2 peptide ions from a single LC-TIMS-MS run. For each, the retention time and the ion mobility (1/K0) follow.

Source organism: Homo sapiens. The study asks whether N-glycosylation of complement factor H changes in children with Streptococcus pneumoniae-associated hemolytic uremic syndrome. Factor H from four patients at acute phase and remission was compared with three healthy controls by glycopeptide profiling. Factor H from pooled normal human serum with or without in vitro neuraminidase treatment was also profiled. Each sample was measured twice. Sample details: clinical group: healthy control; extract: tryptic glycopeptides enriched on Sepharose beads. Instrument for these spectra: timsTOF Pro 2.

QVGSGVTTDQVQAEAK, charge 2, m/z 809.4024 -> 1/K0 1.002, RT 8.0 min
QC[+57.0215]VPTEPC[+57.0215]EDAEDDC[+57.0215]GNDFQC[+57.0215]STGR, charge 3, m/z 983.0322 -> 1/K0 0.960, RT 9.8 min